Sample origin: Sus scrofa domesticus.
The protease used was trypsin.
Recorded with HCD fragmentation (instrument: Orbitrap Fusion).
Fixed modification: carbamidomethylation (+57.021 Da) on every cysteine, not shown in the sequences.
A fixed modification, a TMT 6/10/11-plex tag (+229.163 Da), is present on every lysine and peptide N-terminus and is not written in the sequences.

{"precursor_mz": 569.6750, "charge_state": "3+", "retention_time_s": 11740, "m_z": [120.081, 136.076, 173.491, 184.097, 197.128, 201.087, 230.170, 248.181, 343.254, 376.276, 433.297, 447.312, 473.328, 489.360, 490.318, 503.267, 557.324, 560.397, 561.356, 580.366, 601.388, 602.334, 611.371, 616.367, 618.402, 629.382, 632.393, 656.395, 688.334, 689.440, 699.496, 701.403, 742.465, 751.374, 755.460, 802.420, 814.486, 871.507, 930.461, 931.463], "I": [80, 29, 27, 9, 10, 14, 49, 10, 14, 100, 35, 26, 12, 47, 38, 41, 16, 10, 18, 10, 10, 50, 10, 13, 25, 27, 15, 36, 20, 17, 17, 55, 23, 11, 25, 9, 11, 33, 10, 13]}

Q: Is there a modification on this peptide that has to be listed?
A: No, there is none to report.

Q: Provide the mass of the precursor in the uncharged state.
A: 1706.003 Da = 3 × (m/z − 1.00728).

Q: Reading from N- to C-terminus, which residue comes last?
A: Lysine [K].

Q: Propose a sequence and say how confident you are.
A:
1. ASDVVLGFAELK | 99%

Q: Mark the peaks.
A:
imm. F: 120.081
int. AE: 201.087
tag ion: 230.170
y1: 376.276
y2: 489.360
b3: 503.267
b4: 602.334
y3: 618.402
y4: 689.440
b5: 701.403
b6: 814.486
b7: 871.507
Further peaks fit a co-eluting peptide: GNVGVVLFNFGK [z=3] - y2 433.297, b4 557.324, y3 580.366, b5 656.395, b6 755.460